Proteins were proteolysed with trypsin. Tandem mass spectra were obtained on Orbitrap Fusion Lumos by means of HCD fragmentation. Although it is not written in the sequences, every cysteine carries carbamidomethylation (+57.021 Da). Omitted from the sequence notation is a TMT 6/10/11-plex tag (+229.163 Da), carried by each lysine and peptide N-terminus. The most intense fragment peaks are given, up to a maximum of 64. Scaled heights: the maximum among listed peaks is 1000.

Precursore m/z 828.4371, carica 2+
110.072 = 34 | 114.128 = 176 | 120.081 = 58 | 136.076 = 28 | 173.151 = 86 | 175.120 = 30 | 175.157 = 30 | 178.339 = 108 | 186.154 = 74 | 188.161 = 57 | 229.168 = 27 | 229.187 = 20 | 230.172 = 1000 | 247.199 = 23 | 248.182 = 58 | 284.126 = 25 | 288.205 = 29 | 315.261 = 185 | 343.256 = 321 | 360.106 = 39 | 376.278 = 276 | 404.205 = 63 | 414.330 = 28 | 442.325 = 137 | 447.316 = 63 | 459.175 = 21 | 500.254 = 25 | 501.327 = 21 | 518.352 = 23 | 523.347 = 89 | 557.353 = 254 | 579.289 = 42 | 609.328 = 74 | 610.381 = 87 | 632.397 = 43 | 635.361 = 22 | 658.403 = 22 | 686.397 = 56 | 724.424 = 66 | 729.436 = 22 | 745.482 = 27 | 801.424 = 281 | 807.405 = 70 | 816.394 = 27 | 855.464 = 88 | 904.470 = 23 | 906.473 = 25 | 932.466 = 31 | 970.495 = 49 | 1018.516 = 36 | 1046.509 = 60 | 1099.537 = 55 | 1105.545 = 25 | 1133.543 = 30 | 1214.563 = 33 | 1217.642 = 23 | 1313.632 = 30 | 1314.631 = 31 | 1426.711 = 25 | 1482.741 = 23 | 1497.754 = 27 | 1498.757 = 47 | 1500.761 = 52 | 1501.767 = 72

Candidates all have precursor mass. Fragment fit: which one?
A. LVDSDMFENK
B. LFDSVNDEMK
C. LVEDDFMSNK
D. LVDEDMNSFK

(D)
Ion matches (b and y): 7 for A, 3 for B, 9 for C and 17 for D.

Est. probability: 0.99
Peak annotations: 120.081 -> imm(F); 230.172 -> intact tag; 315.261 -> a1; 343.256 -> b1; 360.106 -> int. DED; 376.278 -> y1; 414.330 -> a2; 442.325 -> b2; 459.175 -> int. VDED; 523.347 -> y2; 557.353 -> b3; 610.381 -> y3; 658.403 -> a4; 686.397 -> b4; 724.424 -> y4; 801.424 -> b5; 855.464 -> y5; 904.470 -> a6; 932.466 -> b6; 970.495 -> y6; 1018.516 -> a7; 1046.509 -> b7; 1099.537 -> y7; 1105.545 -> a8; 1133.543 -> b8; 1214.563 -> y8; 1313.632 -> y9; 1314.631 -> y9 M+1